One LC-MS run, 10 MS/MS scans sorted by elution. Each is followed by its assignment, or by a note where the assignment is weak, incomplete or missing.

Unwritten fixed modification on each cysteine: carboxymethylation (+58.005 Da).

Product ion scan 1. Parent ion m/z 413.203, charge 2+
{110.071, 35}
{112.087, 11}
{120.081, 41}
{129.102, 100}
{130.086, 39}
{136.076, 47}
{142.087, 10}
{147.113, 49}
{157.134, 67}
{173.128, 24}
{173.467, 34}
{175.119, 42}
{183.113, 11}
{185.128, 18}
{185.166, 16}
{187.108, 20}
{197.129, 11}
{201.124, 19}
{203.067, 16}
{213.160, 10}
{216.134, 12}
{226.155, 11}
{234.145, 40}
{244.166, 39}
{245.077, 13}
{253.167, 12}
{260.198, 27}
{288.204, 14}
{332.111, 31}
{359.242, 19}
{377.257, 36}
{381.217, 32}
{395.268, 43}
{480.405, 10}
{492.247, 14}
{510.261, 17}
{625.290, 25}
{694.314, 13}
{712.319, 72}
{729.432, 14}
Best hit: LSDEFSK - confident, 99%
Mods: none
Formula: C36H56N8O14
Order taken from the database: none
Ions assigned:
* 129.102 = y1-H2O
* 712.319 = y6
* 147.113 = y1
* 120.081 = imm(F)
* 234.145 = y2
* 130.086 = y1-NH3
* 381.217 = y3
* 332.111 = SDE internal
* 625.290 = y5
* 173.128 = a2
* 201.124 = b2
* 510.261 = y4
* 492.247 = y4-H2O
* 694.314 = y6-H2O
* 216.134 = y2-H2O
* 183.113 = b2-H2O

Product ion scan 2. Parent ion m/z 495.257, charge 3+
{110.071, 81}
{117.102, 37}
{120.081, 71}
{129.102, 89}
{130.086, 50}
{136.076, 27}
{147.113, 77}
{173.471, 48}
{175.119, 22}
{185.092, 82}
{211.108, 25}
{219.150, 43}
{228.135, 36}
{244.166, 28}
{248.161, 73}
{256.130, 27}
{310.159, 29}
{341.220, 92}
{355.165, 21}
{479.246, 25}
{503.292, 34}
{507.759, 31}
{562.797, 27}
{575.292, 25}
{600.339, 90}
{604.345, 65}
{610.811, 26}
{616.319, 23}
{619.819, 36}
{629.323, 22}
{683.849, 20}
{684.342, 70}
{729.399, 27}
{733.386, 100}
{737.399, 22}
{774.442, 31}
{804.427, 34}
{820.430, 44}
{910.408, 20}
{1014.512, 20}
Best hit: VQELGHGCAALVTK - probable, 90%
Mods: only the fixed ones
Formula: C63H106N18O21S
Order taken from the database: V1-Q2, E3-L4, G7-V12
Ions assigned:
* 129.102 = y1-H2O
* 110.071 = imm(H)
* 147.113 = y1
* 248.161 = y2
* 684.342 = y13-NH3²⁺
* 130.086 = y1-NH3
* 820.430 = y8
* 228.135 = b2
* 619.819 = y12-H2O²⁺
* 507.759 = y10²⁺
* 211.108 = b2-NH3
* 479.246 = y9²⁺
* 1014.512 = y10
* 683.849 = y13-H2O²⁺

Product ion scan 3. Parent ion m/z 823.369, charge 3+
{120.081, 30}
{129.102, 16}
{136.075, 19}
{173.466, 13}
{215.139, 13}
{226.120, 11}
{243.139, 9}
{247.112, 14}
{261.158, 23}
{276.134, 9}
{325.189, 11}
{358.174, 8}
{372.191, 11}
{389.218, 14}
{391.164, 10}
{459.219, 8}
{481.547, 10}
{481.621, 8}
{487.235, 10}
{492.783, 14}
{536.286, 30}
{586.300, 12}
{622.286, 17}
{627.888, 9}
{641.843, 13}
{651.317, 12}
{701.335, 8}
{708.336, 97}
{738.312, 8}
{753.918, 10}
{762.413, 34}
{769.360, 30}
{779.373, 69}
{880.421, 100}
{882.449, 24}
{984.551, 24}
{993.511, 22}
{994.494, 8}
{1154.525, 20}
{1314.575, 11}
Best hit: NKDTYFLSSEECITAGDFQNK - confident, 99%
Mods: only the fixed ones
Formula: C106H158N26O40S
Order taken from the database: N1-D3, S8-E11, N20-K21
Ions assigned:
* 880.421 = y8
* 708.336 = y6
* 779.373 = y7
* 120.081 = imm(F)
* 769.360 = b6
* 536.286 = y4
* 882.449 = b7
* 261.158 = y2
* 993.511 = y9
* 1154.525 = y10
* 136.075 = imm(Y)
* 622.286 = b5
* 129.102 = y1-H2O
* 389.218 = y3
* 215.139 = IT internal
* 651.317 = y5
* 1314.575 = b11
* 372.191 = y3-NH3
* 226.120 = b2-NH3
* 391.164 = DFQ internal
* 358.174 = b3
* 738.312 = b12²⁺
* 459.219 = b4

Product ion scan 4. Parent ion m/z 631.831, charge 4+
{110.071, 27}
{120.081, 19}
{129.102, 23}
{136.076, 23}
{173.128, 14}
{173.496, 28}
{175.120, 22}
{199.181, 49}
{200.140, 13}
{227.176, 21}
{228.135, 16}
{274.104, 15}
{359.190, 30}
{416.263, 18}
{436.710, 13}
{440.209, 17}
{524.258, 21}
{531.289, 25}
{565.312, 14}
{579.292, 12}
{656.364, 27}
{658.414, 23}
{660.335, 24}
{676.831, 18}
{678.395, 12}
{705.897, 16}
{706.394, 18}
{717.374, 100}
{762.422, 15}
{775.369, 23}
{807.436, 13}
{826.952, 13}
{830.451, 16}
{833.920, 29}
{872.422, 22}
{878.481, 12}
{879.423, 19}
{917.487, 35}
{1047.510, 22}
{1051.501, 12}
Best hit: LLTAHELPLDAHVLEPDEDLQR - probable, 90%
Mods: none
Formula: C111H178N30O37
Order taken from the database: T3-H12, L20-Q21
Ions assigned:
* 199.181 = a2
* 110.071 = imm(H)
* 656.364 = b12²⁺
* 531.289 = y4
* 660.335 = y5
* 775.369 = y6
* 872.422 = y7
* 175.120 = y1
* 227.176 = b2
* 706.394 = b13²⁺ iso1
* 416.263 = y3
* 705.897 = b13²⁺
* 762.422 = b14²⁺
* 826.952 = b15²⁺
* 436.710 = y7²⁺

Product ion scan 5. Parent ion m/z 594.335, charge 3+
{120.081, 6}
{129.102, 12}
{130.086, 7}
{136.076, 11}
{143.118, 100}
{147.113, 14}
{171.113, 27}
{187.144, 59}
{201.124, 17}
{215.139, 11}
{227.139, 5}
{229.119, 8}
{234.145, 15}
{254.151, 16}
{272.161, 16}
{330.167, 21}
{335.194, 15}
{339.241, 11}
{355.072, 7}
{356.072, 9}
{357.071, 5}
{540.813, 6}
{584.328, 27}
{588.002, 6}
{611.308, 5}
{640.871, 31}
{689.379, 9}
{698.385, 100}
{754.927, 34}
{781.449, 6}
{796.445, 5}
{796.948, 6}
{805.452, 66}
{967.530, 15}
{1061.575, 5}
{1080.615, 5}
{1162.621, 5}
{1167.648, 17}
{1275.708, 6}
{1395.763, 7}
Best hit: KSLPVHNKTSGEVLGSK - possible, 60%
Ions assigned:
* 234.145 = y2
* 147.113 = y1
* 129.102 = y1-H2O
* 689.379 = y7
* 130.086 = y1-NH3

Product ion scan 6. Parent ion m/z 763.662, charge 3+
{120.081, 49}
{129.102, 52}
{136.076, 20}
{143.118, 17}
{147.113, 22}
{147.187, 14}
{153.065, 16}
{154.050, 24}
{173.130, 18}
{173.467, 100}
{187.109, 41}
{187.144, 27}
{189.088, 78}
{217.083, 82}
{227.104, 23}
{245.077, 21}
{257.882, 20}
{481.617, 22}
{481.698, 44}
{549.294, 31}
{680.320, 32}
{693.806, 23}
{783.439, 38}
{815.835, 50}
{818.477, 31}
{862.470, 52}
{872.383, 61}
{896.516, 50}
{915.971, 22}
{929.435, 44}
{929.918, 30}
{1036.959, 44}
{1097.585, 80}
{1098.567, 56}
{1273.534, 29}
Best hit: SESELIDELSEDFDRSECK - probable, 90%
Mods: only the fixed ones
Formula: C93H145N23O42S
Order taken from the database: S1-E2, S3-L5, D7-E8, L9-C18
Ions assigned:
* 217.083 = b2
* 189.088 = a2
* 872.383 = y14²⁺
* 129.102 = y1-H2O
* 815.835 = y13²⁺
* 120.081 = imm(F)
* 1036.959 = y17²⁺
* 693.806 = y11²⁺
* 147.113 = y1

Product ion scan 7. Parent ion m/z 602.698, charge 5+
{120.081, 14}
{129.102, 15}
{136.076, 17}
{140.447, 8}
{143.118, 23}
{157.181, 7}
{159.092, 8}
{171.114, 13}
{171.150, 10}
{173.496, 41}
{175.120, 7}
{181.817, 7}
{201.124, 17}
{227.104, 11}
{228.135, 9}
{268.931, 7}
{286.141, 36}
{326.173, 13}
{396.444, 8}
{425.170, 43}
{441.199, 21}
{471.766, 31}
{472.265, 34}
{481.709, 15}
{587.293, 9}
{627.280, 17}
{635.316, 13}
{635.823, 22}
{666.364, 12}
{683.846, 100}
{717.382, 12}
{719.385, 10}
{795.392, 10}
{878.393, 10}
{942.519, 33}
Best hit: GLDIPEVDWIVQYDPPDDPKEYIHR - probable, 90%
Mods: none
Formula: C138H201N33O43
Order taken from the database: G1-L2, I4-D14, P16-D18, P19-K20, E21-H24
Ions assigned:
* 683.846 = y11²⁺
* 425.170 = DPPD internal
* 286.141 = b3
* 472.265 = y7²⁺ iso1
* 942.519 = y7
* 471.766 = y7²⁺
* 143.118 = a2
* 441.199 = PEVD internal
* 136.076 = imm(Y)
* 627.280 = PEVDW internal
* 635.316 = y10²⁺
* 326.173 = DIP internal
* 171.114 = b2
* 717.382 = y5
* 227.104 = PE internal
* 228.135 = VQ internal
* 159.092 = imm(W)
* 175.120 = y1

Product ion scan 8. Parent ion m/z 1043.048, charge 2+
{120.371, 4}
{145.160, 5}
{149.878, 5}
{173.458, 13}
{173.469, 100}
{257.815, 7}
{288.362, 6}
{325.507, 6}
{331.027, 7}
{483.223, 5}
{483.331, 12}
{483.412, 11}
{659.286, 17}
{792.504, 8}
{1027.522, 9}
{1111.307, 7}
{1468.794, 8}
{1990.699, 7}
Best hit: SSTLDIGALSLGLVVPCPER - possible, 60%
Ions assigned:
* 659.286 = y5
* 1027.522 = y9
* 1468.794 = y14

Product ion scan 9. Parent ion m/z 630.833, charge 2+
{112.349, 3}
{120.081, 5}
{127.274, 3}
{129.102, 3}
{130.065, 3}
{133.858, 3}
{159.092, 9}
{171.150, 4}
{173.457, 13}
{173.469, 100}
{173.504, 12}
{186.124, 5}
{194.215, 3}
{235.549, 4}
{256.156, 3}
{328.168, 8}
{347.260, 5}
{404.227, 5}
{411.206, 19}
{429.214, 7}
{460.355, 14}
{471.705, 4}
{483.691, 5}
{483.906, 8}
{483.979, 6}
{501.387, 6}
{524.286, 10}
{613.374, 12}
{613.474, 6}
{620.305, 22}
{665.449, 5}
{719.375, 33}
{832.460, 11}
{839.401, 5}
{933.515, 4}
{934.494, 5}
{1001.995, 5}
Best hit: AGAAGLTAEVSWK - possible, 55%
Ions assigned:
* 719.375 = y6
* 524.286 = b7-H2O
* 159.092 = imm(W)
* 328.168 = b5
* 933.515 = y8
* 129.102 = y1-H2O

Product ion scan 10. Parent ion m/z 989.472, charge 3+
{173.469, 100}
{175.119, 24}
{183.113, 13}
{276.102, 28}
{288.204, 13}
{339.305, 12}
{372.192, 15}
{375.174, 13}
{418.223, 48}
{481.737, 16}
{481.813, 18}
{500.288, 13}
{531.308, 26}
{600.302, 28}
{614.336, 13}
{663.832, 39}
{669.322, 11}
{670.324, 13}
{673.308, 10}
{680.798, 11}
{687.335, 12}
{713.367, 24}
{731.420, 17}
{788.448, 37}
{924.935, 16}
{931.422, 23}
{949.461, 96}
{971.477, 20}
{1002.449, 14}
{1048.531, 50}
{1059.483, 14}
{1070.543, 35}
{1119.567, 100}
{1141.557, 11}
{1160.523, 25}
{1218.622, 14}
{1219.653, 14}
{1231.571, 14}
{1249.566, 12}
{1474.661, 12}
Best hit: ISGNLDSPEGGFDAIM(+15.99)QVAVCGSLIGWR - probable, 90%
Mods: oxidation on M16
Formula: C128H200N34O43S2
Order taken from the database: I1-N4, L5-D6, P8-Q17, S23-L24, G26-W27
Ions assigned:
* 1119.567 = y10
* 949.461 = y8
* 1048.531 = y9
* 418.223 = y3
* 788.448 = y7
* 600.302 = b6
* 276.102 = M(+15.99)Q internal
* 531.308 = y4
* 175.119 = y1
* 731.420 = y6
* 372.192 = b4
* 1218.622 = y11
* 375.174 = M(+15.99)QV internal
* 183.113 = b2-H2O
* 687.335 = b7
* 669.322 = b7-H2O

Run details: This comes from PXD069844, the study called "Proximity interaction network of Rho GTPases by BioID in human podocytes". The sample originates from Homo sapiens. Conditions of this sample: material: immortalized podocytes, streptavidin pulldown; treatment: BioID bait Cdc42; genotype: wild type. Protease: trypsin. Run on Orbitrap Fusion.